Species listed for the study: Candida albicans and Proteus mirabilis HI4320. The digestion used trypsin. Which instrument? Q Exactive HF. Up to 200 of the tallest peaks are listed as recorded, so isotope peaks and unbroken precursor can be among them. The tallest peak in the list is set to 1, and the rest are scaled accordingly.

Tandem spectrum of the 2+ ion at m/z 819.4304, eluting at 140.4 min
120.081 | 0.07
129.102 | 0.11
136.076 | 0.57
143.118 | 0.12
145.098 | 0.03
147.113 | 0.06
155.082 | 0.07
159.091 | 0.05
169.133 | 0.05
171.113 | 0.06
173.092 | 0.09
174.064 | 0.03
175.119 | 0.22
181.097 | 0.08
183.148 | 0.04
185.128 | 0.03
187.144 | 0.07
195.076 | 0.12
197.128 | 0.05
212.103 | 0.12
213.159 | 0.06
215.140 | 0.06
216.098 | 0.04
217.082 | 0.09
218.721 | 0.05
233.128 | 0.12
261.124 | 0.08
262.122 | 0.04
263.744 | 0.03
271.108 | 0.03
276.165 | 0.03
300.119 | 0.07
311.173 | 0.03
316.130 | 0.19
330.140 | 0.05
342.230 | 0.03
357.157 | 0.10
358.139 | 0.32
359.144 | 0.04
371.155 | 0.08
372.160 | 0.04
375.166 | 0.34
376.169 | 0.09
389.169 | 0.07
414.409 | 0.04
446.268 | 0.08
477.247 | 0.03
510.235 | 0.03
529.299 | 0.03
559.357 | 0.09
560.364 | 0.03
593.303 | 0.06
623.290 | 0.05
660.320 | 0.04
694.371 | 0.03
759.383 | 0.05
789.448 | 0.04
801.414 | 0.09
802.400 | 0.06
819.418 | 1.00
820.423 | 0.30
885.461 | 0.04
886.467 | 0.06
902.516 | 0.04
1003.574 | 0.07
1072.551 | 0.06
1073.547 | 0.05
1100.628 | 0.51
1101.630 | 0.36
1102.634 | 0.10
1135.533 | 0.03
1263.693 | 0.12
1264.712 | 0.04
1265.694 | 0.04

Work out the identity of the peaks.
mz,ion
175.119,y1 +R
276.165,y2 +T
446.268,y4 +GL
559.357,y5 +L
789.448,y7 +TE
902.516,y8 +L
1003.574,y9 +T
1100.628,y10 +P
1263.693,y11 +Y
212.103,b2 +NP
375.166,b3 +Y
195.076,b2-NH3
357.157,b3-H2O
358.139,b3-NH3
143.118,int(LG-CO)
171.113,int(LG)
187.144,int(TL-CO)
197.128,int(TL-H2O)
215.140,int(TL)
233.128,int(PY-CO)
261.124,int(PY)
136.076,immonium Y
359.144,b3-NH3 M+1
376.169,b3 M+1
560.364,y5 M+1
1101.630,y10 M+1
1102.634,y10 M+2

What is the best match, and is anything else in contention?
{"NPYYPTLTELGLTR": 0.99}

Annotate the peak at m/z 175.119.
The peak at m/z 175.119 comes from y1, that is, the last residue (R), charge 1+.